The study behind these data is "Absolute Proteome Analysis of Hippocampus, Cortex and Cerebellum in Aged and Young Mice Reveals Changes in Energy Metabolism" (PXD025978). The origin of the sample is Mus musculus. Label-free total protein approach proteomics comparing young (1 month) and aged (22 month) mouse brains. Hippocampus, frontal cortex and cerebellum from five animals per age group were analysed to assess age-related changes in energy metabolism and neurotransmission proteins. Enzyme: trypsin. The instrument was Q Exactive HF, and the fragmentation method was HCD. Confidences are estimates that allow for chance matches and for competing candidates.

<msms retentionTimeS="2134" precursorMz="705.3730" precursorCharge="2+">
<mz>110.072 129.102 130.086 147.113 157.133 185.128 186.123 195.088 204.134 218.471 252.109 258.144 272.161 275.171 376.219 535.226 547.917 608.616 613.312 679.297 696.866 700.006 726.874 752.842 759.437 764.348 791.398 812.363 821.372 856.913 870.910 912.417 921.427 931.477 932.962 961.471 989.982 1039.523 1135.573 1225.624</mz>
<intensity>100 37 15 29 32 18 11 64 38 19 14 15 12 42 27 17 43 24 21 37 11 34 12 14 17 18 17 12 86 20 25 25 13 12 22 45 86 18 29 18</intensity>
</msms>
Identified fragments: 147.11 -> y1, 275.17 -> y2, 1039.52 -> y9, 1225.62 -> y11, 613.31 -> y11^2, 185.13 -> b2, 272.16 -> b3, 1135.57 -> b11, 129.10 -> y1-H2O, 130.09 -> y1-NH3, 258.14 -> y2-NH3, 157.13 -> a2, 696.87 -> p-NH3^2
ID: ALSVTSRGSFEQK, 85%
Elemental formula: C60H100N18O21
Precursor error: +0.3 ppm
Intensity explained: 26%
Protein match: Hippocalcin-like protein 4 (Hpcal4, Q8BGZ1)
Position in protein: 88-100
Species: Mus musculus
Order not fixed by the main ion series: A1-L2, T5-E11